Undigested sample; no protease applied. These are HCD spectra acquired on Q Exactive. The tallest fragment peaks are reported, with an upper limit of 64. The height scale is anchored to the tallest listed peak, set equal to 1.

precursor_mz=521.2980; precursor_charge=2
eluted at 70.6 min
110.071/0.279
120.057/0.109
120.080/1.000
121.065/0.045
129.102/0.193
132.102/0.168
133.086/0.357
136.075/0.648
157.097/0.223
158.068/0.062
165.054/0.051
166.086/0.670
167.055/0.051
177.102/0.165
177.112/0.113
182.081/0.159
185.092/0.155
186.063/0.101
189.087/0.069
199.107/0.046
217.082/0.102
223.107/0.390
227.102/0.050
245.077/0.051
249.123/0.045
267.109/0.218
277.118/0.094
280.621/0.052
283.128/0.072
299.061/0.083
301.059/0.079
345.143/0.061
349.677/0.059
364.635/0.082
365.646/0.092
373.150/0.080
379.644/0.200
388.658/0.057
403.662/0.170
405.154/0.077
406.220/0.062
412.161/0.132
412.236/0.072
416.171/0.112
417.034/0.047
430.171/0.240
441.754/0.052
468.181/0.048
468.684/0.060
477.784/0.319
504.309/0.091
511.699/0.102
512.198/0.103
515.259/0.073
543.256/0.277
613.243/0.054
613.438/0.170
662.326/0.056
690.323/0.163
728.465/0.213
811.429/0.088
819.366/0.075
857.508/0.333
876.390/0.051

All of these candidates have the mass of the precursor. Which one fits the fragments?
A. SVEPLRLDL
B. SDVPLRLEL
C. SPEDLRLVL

C fits best. Matching the b and y ions to the spectrum gives 2 for A, 2 for B and 9 for C.

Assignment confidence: almost certain
Identified fragments: 857.508 [y_7], 477.784 [y_8++], 157.097 [a_2], 728.465 [y_6], 613.438 [y_5], 132.102 [y_1], 185.092 [b_2], 811.429 [b_7], 406.220 [b_7++], 349.677 [b_6++]